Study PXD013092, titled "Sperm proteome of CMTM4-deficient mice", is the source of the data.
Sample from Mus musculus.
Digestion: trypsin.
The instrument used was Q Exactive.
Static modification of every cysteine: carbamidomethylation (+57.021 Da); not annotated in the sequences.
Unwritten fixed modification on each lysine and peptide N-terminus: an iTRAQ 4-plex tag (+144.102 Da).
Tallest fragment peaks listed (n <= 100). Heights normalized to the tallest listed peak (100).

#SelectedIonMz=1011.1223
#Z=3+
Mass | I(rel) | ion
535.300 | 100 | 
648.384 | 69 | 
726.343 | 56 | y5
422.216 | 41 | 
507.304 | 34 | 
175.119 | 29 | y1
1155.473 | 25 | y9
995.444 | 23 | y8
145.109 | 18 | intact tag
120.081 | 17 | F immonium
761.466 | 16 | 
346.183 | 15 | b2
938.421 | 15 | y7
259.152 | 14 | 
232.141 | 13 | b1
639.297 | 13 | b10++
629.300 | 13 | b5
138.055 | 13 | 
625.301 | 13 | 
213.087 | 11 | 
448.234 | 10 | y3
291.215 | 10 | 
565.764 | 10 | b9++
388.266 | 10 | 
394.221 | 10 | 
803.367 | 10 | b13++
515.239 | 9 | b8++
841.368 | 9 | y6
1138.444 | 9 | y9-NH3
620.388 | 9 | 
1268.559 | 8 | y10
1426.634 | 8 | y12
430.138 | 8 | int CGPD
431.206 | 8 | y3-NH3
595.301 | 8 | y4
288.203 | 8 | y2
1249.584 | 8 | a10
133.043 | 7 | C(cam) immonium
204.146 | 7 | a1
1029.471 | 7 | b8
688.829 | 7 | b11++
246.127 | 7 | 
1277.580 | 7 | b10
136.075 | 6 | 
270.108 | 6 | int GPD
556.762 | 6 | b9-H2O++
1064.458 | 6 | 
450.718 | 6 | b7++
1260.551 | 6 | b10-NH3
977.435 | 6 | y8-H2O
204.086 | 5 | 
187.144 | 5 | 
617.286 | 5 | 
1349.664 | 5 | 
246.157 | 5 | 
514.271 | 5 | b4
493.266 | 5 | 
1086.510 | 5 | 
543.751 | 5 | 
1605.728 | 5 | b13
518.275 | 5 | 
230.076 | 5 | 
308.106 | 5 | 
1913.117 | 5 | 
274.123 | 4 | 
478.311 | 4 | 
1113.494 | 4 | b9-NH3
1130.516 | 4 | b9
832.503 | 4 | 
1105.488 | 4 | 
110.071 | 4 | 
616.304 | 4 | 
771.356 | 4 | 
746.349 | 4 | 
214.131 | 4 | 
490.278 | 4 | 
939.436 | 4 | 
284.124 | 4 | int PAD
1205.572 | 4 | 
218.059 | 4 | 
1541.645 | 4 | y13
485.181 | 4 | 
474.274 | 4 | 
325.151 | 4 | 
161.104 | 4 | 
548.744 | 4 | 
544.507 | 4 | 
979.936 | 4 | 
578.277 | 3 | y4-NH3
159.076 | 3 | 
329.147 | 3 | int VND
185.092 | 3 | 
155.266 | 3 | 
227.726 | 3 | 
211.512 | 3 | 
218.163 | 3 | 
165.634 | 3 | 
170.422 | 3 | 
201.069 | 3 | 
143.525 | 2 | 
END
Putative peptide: SNPADRDETFVNDGTICGPDMFCLR
Conf.: confident, 99%
Chemical formula: C123[13C]3H195N36[15N]O44S3 | Mass error: +1.9 ppm | Explained intensity: 45% | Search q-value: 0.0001 | Source protein: Disintegrin and metalloproteinase domain-containing protein 5 (Adam5, Q3TTE0) | Order taken from the database: P3-A4, R6-D7, G14-T15